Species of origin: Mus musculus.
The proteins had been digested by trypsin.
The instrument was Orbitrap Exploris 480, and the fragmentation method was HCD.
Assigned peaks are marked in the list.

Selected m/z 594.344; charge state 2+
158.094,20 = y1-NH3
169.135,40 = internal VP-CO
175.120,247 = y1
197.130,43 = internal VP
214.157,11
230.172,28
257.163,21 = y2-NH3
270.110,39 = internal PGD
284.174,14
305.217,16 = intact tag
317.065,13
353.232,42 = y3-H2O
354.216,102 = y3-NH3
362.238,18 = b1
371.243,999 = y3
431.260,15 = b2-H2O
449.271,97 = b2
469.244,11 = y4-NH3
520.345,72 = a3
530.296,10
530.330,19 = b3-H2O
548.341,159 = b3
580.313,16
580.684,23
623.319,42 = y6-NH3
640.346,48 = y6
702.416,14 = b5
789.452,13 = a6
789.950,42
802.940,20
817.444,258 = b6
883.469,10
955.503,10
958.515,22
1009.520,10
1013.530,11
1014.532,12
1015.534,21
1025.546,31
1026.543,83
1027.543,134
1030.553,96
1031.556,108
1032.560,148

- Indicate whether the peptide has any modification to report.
  Yes. Reportable: a TMTpro tag on the N-terminus.

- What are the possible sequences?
  [TMTpro]-GSVPGDPVR [near certain, 99%]

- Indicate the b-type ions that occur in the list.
  b1, b2, b3, b5 and b6.

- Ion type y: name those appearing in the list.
  y1, y3 and y6.

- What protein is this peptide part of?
  Ubiquitin-conjugating enzyme E2 Q1 (Ube2q1, Q7TSS2), residues 95 to 103.

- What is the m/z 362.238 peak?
  The ion at m/z 362.238 is b1, corresponding to the first residue (G), charge 1+.